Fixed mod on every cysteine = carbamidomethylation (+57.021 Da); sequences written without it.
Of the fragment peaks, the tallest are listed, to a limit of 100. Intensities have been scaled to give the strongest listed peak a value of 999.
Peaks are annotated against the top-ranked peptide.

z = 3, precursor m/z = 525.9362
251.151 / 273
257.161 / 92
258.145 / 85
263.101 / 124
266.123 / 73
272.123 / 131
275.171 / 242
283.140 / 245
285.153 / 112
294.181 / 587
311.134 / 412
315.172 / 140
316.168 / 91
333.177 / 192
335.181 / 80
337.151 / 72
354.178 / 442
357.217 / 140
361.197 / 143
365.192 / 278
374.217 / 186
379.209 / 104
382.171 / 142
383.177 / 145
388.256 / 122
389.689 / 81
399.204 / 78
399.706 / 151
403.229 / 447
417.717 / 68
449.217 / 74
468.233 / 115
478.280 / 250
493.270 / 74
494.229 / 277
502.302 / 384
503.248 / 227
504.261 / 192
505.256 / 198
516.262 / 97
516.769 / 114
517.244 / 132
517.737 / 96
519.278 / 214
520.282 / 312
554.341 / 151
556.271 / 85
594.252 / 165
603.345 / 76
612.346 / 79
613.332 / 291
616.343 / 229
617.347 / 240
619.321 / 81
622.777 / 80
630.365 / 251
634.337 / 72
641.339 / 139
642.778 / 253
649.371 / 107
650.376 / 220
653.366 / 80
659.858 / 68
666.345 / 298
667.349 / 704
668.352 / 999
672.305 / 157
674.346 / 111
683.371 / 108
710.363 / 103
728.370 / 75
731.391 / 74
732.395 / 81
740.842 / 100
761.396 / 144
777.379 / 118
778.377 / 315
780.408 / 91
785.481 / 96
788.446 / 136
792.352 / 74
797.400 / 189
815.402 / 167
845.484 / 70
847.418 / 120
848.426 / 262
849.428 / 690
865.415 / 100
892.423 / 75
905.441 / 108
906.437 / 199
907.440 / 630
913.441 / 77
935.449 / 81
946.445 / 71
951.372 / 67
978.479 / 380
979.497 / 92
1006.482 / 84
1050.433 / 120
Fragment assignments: [(365.19, "b3"), (399.20, "b7-H2O^2"), (403.23, "y4"), (468.23, "y9^2"), (478.28, "b4"), (502.30, "y5"), (613.33, "y6-NH3"), (641.34, "b5"), (710.36, "b6-H2O"), (728.37, "b6"), (761.40, "y7"), (797.40, "b7-H2O"), (815.40, "b7"), (848.43, "y8"), (935.45, "y9"), (946.45, "b8")]
Potential peptides:
- VHQIYSSMQVGQAK, probability 95%
Modifications: none; Chemical formula: C68H110N20O21S; Bonds covered: 8 of 13; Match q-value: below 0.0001

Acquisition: Species sampled: Myxococcus xanthus DK 1622. Sample conditions: strain: DK1622 background; material: cells. Digest: trypsin. Fragment spectra were generated by HCD and measured on Orbitrap Exploris 480.